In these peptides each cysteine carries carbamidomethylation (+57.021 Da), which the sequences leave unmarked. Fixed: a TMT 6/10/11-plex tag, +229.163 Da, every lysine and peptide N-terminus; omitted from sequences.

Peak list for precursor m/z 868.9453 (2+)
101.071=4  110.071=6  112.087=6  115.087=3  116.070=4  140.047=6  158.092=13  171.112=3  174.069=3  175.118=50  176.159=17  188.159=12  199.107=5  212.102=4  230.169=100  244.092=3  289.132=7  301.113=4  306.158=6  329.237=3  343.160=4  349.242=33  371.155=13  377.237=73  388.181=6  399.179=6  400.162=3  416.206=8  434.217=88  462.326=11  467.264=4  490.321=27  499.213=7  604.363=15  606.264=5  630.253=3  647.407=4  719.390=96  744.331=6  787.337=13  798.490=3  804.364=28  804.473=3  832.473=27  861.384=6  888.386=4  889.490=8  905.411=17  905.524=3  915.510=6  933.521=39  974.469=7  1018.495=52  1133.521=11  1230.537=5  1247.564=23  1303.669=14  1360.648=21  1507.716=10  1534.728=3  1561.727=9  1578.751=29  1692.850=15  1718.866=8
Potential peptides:
- FINDITPTGDQMR (confidence 99%)
PTMs: only the fixed ones
Molecular formula: C72[13C]4H122N19[15N]O24S
Calculated monoisotopic mass: 1735.8766 Da
Mass error: -0.3 ppm
Intensity explained: 82%
Bonds covered: 10 of 12
Protein's organism: Nematostella vectensis
Peak assignments:
- 175.118: y1+
- 306.158: y2+
- 434.217: y3+
- 606.264: y5+
- 804.364: y7+
- 905.411: y8+
- 1018.495: y9+
- 1133.521: y10+
- 1247.564: y11+
- 1360.648: y12+
- 377.237: b1+
- 490.321: b2+
- 604.363: b3+
- 719.390: b4+
- 832.473: b5+
- 933.521: b6+
- 1303.669: b10+
- 158.092: y1-NH3+
- 289.132: y2-NH3+
- 416.206: y3-H2O+
- 787.337: y7-NH3+
- 888.386: y8-NH3+
- 1230.537: y11-NH3+
- 915.510: b6-H2O+
- 349.242: a1+
- 462.326: a2+
- 905.524: a6+
- 171.112: internal-TP-CO
- 199.107: internal-TP
- 244.092: internal-DQ
- 301.113: internal-GDQ
- 343.160: internal-IND
- 371.155: internal-PTGD
- 499.213: internal-PTGDQ
- 630.253: internal-PTGDQM
- 101.071: imm. Q
- 112.087: imm. R-NH3
- 230.169: cleaved tag

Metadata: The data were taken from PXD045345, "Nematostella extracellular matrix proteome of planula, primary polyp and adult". Sample from Nematostella vectensis. Proteolytic enzyme: trypsin. The instrument was Q Exactive.